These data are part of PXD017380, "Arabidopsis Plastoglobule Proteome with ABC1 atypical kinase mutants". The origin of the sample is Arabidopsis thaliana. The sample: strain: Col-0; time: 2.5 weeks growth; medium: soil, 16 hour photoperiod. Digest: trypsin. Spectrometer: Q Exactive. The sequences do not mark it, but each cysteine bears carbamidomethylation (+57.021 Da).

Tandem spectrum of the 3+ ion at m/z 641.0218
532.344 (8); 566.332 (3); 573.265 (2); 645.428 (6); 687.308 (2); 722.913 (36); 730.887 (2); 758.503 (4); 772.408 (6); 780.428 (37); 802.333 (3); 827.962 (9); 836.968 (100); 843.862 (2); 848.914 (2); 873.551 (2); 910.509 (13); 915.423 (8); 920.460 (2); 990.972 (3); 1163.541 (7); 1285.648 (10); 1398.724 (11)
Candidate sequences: {"TFLDARSEQDLLSGIKK": "almost certain"}
Share of listed intensity explained: 81%; Bonds covered: 9 of 16; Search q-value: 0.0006
Annotation: 836.968 -> y15++, 780.428 -> y14++, 722.913 -> y13++, 910.509 -> y16++, 827.962 -> y15-H2O++, 532.344 -> y5, 1163.541 -> b10, 645.428 -> y6, 758.503 -> y7, 920.460 -> b8, 873.551 -> y8, 573.265 -> b10-H2O++